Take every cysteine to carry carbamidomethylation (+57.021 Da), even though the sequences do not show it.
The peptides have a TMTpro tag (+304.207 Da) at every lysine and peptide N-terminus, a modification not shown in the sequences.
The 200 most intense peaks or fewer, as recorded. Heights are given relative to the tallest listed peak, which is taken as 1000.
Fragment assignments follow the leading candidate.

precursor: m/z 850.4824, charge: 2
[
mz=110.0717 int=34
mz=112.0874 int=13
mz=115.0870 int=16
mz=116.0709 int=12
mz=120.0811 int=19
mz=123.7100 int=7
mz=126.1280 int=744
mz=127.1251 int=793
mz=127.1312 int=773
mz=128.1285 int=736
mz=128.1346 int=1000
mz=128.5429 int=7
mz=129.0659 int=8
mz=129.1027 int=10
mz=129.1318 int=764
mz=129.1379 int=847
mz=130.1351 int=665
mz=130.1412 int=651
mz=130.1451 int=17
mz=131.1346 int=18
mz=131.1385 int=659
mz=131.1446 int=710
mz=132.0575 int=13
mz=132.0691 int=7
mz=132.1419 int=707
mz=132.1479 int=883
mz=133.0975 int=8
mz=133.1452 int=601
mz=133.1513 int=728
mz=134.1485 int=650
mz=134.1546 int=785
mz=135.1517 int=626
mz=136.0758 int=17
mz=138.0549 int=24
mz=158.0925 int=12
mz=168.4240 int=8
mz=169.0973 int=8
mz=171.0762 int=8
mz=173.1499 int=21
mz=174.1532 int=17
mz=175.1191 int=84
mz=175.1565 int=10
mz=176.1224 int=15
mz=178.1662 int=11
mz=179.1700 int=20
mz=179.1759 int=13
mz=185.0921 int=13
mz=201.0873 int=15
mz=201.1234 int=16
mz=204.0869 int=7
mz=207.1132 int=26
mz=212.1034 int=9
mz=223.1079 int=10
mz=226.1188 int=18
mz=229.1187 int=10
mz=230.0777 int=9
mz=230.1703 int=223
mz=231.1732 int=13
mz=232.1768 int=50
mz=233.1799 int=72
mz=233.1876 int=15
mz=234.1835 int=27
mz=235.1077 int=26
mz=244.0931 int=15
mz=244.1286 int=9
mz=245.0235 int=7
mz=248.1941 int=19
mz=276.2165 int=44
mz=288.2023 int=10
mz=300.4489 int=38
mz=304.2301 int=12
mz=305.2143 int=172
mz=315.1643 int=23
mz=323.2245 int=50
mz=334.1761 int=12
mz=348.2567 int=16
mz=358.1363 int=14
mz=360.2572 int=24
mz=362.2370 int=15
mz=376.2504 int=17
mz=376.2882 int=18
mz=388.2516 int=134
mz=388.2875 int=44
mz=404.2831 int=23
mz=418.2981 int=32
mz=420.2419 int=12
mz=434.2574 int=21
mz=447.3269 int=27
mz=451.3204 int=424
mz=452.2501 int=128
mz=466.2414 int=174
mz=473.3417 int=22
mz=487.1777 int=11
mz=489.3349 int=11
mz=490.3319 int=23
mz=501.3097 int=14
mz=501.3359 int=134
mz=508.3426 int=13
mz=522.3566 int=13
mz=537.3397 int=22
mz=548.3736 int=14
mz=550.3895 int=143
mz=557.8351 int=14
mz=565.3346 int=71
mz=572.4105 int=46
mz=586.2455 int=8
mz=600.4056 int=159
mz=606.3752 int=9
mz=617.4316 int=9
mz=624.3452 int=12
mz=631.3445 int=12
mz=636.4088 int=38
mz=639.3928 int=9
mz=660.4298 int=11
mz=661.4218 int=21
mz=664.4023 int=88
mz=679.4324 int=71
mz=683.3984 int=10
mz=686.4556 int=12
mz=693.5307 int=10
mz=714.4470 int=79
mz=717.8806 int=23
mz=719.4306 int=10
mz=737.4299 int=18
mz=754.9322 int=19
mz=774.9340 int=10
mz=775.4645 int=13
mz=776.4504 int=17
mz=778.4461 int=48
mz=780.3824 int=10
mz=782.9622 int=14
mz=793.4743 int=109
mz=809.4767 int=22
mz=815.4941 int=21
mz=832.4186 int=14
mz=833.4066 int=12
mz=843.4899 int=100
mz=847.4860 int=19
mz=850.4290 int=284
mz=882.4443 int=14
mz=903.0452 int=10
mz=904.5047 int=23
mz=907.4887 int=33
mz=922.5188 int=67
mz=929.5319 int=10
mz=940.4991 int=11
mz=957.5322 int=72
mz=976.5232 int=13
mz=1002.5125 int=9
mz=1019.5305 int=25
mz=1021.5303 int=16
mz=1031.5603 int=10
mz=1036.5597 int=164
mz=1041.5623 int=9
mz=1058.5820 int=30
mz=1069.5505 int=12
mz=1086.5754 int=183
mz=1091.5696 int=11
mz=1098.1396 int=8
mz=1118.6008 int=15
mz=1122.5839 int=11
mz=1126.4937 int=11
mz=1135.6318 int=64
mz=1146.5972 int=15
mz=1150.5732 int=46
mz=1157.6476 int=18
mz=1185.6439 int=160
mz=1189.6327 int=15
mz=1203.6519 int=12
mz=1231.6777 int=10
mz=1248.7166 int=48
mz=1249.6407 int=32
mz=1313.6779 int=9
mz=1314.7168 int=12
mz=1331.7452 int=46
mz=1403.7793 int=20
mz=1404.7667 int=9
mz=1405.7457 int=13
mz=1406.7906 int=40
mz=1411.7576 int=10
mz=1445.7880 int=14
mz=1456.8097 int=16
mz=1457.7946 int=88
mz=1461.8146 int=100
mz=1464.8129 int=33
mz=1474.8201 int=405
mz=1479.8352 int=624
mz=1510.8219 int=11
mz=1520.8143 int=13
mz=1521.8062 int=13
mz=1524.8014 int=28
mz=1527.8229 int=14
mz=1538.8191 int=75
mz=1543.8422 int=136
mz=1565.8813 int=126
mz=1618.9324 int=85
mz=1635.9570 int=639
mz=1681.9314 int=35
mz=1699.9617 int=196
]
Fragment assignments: 451.3204 [y(1)], 550.3895 [y(2)], 679.4324 [y(3)], 793.4743 [y(4)], 922.5188 [y(5)], 1036.5597 [y(6)], 1135.6318 [y(7)], 1248.7166 [y(8)], 452.2501 [b(1)], 565.3346 [b(2)], 664.4023 [b(3)], 778.4461 [b(4)], 907.4887 [b(5)], 1021.5303 [b(6)], 1150.5732 [b(7)], 1249.6407 [b(8)], 661.4218 [y(3)-H2O], 775.4645 [y(4)-H2O], 776.4504 [y(4)-NH3], 904.5047 [y(5)-H2O], 1019.5305 [y(6)-NH3], 1118.6008 [y(7)-NH3], 1231.6777 [y(8)-NH3], 501.3359 [b(2)-CH4SO], 600.4056 [b(3)-CH4SO], 714.4470 [b(4)-CH4SO], 843.4899 [b(5)-CH4SO], 957.5322 [b(6)-CH4SO], 1086.5754 [b(7)-CH4SO], 1185.6439 [b(8)-CH4SO], 537.3397 [a(2)], 636.4088 [a(3)], 1122.5839 [a(7)], 1699.9617 [p], 358.1363 [internal NEN], 487.1777 [internal NENE], 305.2143 [whole tag], 126.1280 [reporter], 127.1251 [reporter], 127.1312 [reporter], 128.1285 [reporter], 128.1346 [reporter], 129.1318 [reporter], 129.1379 [reporter], 130.1351 [reporter], 130.1412 [reporter], 130.1451 [reporter], 131.1346 [reporter], 131.1385 [reporter], 131.1446 [reporter], 132.1419 [reporter], 132.1479 [reporter], 133.1452 [reporter], 133.1513 [reporter], 134.1485 [reporter], 134.1546 [reporter], 135.1517 [reporter]
Call: M[Oxidation]LVNENEVK, probability 99%
Mods: oxidation on M1; Bonds covered: 8 of 8; Protein match: Disheveled-associated activator of morphogenesis 1 (DAAM1, Q9Y4D1); Protein positions: 438-446; Species: Homo sapiens; Order not fixed by the main ion series: none

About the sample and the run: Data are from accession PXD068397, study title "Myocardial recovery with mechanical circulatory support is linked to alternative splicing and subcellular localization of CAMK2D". The sample originates from Homo sapiens. The proteins underwent trypsin digestion. Which instrument? Q Exactive HF-X. Fragment peaks have been charge-reduced to 1+ wherever their charge could be determined.